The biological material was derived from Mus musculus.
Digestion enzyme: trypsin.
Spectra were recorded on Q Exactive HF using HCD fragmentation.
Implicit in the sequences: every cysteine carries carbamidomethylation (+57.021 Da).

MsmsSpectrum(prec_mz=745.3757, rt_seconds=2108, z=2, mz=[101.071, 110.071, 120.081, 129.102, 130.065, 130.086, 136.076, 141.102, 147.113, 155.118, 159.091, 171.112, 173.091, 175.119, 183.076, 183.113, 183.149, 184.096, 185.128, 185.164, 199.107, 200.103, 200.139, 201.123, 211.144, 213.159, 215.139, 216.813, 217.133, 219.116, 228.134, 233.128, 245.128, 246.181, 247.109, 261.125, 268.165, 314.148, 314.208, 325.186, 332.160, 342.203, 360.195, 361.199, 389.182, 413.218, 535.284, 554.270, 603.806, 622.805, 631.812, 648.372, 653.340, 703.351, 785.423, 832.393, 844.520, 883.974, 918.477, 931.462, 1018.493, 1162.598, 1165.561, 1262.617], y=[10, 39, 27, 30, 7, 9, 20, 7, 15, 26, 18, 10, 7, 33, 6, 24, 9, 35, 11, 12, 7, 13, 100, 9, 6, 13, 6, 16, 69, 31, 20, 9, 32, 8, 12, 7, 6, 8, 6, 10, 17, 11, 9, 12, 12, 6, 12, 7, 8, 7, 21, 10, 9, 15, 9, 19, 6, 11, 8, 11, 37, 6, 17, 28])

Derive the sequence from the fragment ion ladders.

The neutral mass calculated from the precursor m/z 745.3757 and charge 2+ is 1488.737 Da.

For the y series, read from the C-terminus and start from water plus a proton (19.018):
y1 175.119: +156.101 = R
y2 361.199: +186.080 = W
y? 703.351: +342.152 = a stretch of undetermined residues
y? 832.393: +129.042 = E
y? 931.462: +99.069 = V
y? 1018.493: +87.031 = S
y? 1165.561: +147.068 = F
y? 1262.617: +97.056 = P
Remaining mass between the last y ion and MH+: 227.13 = a gap that fits A + R, or L/I + N, or Q + V (order open)

b series (read from the N-terminus; start 1.007, a proton):
b2 228.134: +227.127 = a gap that fits A + R, or L/I + N, or Q + V (order open)
b3 325.186: +97.052 = P

Result: [227.127 Da]PFSVE[342.152 Da]WR, incomplete where a mass is shown.

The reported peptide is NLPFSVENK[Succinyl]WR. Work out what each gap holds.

- NL: calculated 227.127, observed 227.127
- NK[Succinyl]: calculated 342.154, observed 342.152
The whole peptide comes to 1488.736 Da, against 1488.737 measured.

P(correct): 99%
Identified fragments:
mz,ion
175.119,y1
361.199,y2
703.351,y4
832.393,y5
931.462,y6
1018.493,y7
1165.561,y8
1262.617,y9
631.812,y9(2+)
228.134,b2
325.186,b3
622.805,y9-H2O(2+)
200.139,a2
314.148,int PFS-H2O
332.160,int PFS
120.081,imm. F
159.091,imm. W